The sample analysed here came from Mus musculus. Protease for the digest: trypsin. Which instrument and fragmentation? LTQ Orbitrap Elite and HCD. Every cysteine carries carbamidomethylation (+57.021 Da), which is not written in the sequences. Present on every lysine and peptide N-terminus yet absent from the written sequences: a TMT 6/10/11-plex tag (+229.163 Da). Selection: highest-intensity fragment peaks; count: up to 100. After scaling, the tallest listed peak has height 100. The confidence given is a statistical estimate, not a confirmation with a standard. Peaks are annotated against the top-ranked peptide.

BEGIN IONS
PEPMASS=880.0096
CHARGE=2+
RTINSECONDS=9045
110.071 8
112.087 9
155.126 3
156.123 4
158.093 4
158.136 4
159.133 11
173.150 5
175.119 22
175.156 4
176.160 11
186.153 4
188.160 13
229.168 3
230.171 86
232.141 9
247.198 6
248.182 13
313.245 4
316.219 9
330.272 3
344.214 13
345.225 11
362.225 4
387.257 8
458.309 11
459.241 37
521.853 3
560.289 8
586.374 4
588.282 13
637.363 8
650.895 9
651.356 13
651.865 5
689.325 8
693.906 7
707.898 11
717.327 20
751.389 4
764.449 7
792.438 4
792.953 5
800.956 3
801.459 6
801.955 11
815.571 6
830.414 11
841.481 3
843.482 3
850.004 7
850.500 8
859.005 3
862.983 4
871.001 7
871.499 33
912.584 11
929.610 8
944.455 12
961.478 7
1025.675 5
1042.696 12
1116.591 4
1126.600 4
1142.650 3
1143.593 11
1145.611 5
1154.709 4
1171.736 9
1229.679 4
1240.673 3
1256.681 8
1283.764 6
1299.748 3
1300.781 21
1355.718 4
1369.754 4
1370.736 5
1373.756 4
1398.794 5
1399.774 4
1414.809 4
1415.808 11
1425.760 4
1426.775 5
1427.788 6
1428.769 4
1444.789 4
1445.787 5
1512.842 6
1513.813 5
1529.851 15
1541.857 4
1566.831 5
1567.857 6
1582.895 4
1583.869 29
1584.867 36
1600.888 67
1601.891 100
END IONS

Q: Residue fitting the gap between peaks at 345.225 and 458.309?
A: A gap of 113.084 fits leucine or isoleucine (L/I), residue mass 113.084.

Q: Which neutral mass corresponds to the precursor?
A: Mass (neutral) 1758.005 Da, computed as (m/z − 1.00728) × 2.

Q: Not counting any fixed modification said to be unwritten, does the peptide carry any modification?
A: None.

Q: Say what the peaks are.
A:
175.119,y1 +R
232.141,y2 +G
345.225,y3 +L
458.309,y4 +L
815.571,y5 +K
929.610,y6 +N
1042.696,y7 +L
521.853,y7(2+)
1171.736,y8 +E
586.374,y8(2+)
1300.781,y9 +E
650.895,y9(2+)
1415.808,y10 +D
344.214,b1 +N
459.241,b2 +D
588.282,b3 +E
717.327,b4 +E
830.414,b5 +L
944.455,b6 +N
651.356,b7(2+) +K
1414.809,b8 +L
707.898,b8(2+)
764.449,b9(2+) +L
792.953,b10(2+) +G
158.093,y1-NH3
912.584,y6-NH3
1025.675,y7-NH3
1154.709,y8-NH3
1283.764,y9-NH3
1398.794,y10-NH3
316.219,a1
560.289,a3
871.001,p-H2O(2+)
871.499,p-NH3(2+)
112.087,Imm-R-NH3
230.171,whole tag

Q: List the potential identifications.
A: NDEELNKLLGR (confidence 0.99)

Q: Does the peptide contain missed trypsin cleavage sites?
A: n = 1; after K7.

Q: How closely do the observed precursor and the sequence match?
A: The expected m/z is 880.0093, making the error +0.3 ppm.

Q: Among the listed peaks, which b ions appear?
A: b1, b2, b3, b4, b5, b6, b7, b8, b9 and b10.

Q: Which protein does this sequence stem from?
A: Histone H2A type 1-B (H2ac4, C0HKE1), residues 90 to 100 (not unique: other genes encoding it, 6).